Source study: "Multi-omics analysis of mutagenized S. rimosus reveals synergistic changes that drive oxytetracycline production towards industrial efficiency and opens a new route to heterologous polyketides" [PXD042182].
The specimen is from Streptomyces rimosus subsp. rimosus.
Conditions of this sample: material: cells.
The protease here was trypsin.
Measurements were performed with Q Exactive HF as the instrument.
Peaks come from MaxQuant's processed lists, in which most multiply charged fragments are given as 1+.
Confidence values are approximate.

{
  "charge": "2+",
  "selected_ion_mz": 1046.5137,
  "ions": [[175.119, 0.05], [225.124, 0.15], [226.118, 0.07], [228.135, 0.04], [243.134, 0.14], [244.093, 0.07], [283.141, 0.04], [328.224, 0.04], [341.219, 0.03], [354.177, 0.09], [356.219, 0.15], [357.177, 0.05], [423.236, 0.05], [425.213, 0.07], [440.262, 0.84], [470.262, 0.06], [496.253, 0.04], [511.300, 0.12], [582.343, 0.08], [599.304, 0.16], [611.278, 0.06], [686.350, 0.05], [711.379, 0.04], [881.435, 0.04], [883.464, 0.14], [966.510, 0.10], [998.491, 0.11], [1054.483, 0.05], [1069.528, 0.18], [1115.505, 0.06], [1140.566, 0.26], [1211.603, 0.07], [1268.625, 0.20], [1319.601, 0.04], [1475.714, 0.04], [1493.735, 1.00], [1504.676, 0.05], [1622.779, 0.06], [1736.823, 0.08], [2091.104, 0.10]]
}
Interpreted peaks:
175.119 → y1
440.262 → y4
511.300 → y5
711.379 → y7
883.464 → y9
998.491 → y10
1069.528 → y11
1140.566 → y12
1211.603 → y13
1268.625 → y14
1493.735 → y16
1622.779 → y17
1736.823 → y18
243.134 → b2
356.219 → b3
470.262 → b4
599.304 → b5
881.435 → b8
423.236 → y4-17
1475.714 → y16-18
225.124 → b2-18
328.224 → a3
226.118 → internal-PQ
228.135 → internal-LN
244.093 → internal-NE
283.141 → internal-PQG
341.219 → internal-ILN
354.177 → internal-PQGA
357.177 → internal-LNE
425.213 → internal-PQGAA
496.253 → internal-PQGAAA
ID: (ac)-SILNEPQGAAADTAEAAPPAR
Certainty: 99%
Elemental formula: C88H142N26O33; Error: -5.0 ppm; Matched intensity: 88%; Backbone bonds with an ion: 14 of 20; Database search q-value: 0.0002; Protein: Cytochrome c oxidase subunit 1 (ctaD4, A0ABY3Z9I6); Protein positions: 2-22; Species: Streptomyces rimosus